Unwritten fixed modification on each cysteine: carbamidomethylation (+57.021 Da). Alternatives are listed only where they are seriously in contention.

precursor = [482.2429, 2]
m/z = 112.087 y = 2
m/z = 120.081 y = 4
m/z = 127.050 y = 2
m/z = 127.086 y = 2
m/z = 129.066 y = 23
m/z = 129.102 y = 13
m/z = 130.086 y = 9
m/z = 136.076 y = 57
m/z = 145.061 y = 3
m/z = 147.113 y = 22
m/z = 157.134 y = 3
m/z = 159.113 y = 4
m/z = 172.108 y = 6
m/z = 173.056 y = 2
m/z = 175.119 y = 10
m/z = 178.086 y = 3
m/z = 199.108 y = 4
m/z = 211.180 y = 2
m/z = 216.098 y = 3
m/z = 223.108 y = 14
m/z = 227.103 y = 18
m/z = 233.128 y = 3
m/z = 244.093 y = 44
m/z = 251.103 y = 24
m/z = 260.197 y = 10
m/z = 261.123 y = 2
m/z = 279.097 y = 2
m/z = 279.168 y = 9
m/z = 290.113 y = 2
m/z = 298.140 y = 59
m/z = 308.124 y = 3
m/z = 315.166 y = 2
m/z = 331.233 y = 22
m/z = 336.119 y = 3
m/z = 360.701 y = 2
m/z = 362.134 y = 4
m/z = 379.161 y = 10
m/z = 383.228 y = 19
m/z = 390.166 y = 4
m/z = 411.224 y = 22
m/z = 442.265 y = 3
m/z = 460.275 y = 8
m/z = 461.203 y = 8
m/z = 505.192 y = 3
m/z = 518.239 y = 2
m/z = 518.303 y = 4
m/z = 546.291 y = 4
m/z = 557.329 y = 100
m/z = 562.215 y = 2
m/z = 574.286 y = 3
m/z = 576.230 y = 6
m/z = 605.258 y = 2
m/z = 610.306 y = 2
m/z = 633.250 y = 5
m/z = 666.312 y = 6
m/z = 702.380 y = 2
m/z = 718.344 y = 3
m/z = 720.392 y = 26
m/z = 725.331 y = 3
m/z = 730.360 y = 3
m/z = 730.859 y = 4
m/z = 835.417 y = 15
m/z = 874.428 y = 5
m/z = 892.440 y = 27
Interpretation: AGDYPEAIK (0.99)
Calculated monoisotopic mass: 962.4709 Da
Bonds covered: 8 of 8
Protein match: Tetratricopeptide repeat protein 21A (TTC21A, Q8NDW8)
Protein positions: 585-593
Species: Homo sapiens
Fragment annotation: 147.113: y(1), 260.197: y(2), 331.233: y(3), 460.275: y(4), 557.329: y(5), 279.168: y(5)(2+), 720.392: y(6), 360.701: y(6)(2+), 835.417: y(7), 892.440: y(8), 129.066: b(2), 244.093: b(3), 633.250: b(6), 129.102: y(1)-18, 130.086: y(1)-17, 442.265: y(4)-18, 702.380: y(6)-18, 874.428: y(8)-18, 216.098: a(3), 605.258: a(6), 145.061: int(GD-28), 173.056: int(GD), 199.108: int(PE-28), 227.103: int(PE), 233.128: int(YP-28), 251.103: int(DY-28), 261.123: int(YP), 279.097: int(DY), 298.140: int(PEA), 336.119: int(GDY), 390.166: int(YPE), 411.224: int(PEAI), 461.203: int(YPEA), 505.192: int(DYPE), 136.076: immonium Y

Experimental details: The sample under study is from Homo sapiens. The sample: clinical group: histologically normal; time: adult; material: ovary; extract: SDS-PAGE gel protein fractionation; method: gel fractionation, LTQ Orbitrap Elite; fraction: 07. The protease here was trypsin. Fragmentation = HCD.